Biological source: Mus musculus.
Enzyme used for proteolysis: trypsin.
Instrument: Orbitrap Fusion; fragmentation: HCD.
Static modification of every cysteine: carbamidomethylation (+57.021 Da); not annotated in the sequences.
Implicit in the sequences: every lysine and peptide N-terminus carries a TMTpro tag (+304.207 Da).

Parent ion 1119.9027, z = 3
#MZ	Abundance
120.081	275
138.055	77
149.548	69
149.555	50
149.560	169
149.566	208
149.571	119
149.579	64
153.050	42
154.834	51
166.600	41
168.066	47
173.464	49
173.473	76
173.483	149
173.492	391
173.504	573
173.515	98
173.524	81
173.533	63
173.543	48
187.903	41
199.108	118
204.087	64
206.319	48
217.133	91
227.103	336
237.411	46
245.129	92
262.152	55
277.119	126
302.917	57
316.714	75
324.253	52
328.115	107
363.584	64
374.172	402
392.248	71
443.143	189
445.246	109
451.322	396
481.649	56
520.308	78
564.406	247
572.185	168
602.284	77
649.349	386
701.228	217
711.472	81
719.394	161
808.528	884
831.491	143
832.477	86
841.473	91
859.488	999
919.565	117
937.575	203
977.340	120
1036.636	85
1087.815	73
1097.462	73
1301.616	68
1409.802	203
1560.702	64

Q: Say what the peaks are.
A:
859.488	b5
808.528	y4
374.172	PEF internal
451.322	y1
649.349	b3
227.103	EP internal
120.081	F immonium
564.406	y2
701.228	PDDDEE internal
937.575	y5
1409.802	y9
443.143	PDDD internal
572.185	PDDDE internal
831.491	a5
277.119	EF internal
199.108	EP-CO internal
919.565	y5-H2O
328.115	PDD internal
245.129	PF internal
217.133	PF-CO internal
841.473	b5-H2O
1036.636	y6
711.472	y3
520.308	b2
602.284	PEFVE internal
392.248	b1
1301.616	b9

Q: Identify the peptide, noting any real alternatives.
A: SQEPLPDDDEEFELPEFVEPFLK
Confidence: 0.99

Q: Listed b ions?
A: b1, b2, b3, b5 and b9.

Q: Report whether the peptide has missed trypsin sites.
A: No missed sites.